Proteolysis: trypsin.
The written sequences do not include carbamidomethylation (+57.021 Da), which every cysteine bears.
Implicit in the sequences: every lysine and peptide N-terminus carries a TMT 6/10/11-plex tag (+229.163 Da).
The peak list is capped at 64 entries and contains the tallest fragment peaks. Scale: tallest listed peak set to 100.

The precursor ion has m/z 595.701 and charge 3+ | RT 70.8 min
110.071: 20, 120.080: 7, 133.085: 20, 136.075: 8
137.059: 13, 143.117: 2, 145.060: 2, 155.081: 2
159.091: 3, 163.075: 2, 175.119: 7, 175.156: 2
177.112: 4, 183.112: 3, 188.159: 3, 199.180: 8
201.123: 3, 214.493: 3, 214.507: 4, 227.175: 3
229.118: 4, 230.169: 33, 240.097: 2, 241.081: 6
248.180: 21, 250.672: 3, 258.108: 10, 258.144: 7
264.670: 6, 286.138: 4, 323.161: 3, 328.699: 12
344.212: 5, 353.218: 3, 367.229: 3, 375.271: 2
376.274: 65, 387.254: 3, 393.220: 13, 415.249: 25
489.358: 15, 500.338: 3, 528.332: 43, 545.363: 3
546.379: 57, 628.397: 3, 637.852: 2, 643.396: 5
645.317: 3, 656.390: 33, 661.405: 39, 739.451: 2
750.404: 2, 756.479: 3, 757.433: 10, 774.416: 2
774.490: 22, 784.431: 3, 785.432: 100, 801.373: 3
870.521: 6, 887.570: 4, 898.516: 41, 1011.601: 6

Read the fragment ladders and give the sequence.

The 3+ precursor ion, m/z 595.701, has neutral mass 1784.081 Da.

y ladder, starting at 19.018 for water plus a proton, read from the C-terminus:
y1 376.274: +357.256 = K(+229.16)
y2 489.358: +113.084 = L/I
y3 546.379: +57.021 = G
y4 661.405: +115.026 = D
y5 774.490: +113.085 = L/I
y6 887.570: +113.080 = L/I
The last y ion falls 897.52 short of MH+, which corresponds to residues not identified by this step

b-ion series, N-terminus onward, starting at 1.007 (a proton):
b1 344.212: +343.205 = N with the terminal +229.16
b2 415.249: +71.037 = A
b3 528.332: +113.083 = L/I
b4 656.390: +128.058 = Q
b5 785.432: +129.042 = E
b6 898.516: +113.084 = L/I
b7 1011.601: +113.085 = L/I

The match is the peptide NALQELIIDGIK. Its calculated mass is 1784.081 Da. The mass differences alone cannot distinguish L from I.

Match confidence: high, 99%
Peak assignments: 199.180 internal LI-CO | 201.123 internal ID-CO | 227.175 internal LI | 229.118 internal ID | 230.169 cleaved tag | 240.097 internal QE-H2O | 258.108 internal QE | 286.138 internal IDG | 344.212 b1 | 376.274 y1 | 387.254 a2 | 415.249 b2 | 489.358 y2 | 500.338 a3 | 528.332 b3 | 546.379 y3 | 628.397 a4 | 643.396 y4-H2O | 656.390 b4 | 661.405 y4 | 756.479 y5-H2O | 757.433 a5 | 774.490 y5 | 785.432 b5 | 870.521 a6 | 887.570 y6 | 898.516 b6 | 1011.601 b7